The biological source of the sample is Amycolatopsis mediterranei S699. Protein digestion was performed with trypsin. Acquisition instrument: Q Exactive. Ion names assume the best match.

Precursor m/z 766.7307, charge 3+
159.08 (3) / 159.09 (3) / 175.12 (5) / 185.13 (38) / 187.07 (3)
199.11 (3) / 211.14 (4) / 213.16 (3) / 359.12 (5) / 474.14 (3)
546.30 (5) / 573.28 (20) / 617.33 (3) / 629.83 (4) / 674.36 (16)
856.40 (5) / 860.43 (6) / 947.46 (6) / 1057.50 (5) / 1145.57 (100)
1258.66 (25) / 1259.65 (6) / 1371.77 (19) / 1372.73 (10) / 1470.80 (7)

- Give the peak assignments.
  175.12 y1 +R, 546.30 y5, 617.33 y6 +A, 674.36 y7 +G, 860.43 y8 +W, 947.46 y9 +S, 1145.57 y11 +PT, 573.28 y11^2, 1258.66 y12 +L, 629.83 y12^2, 1371.77 y13 +L, 1470.80 y14 +V, 185.13 b2 +AL, 159.08 internal AD-28, 187.07 internal AD, 199.11 internal PT, 211.14 internal LP, 213.16 internal VL, 159.09 W immonium

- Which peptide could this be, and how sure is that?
  ALADDGADVVLLPTSWGAGEGKR (prob. 99%)

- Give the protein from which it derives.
  Nitrilase/cyanide hydratase and apolipoprotein N-acyltransferase (RAM_11460, A0A9R0NUB7), residues 154 to 176.

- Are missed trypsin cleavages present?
  1 skipped, after K22.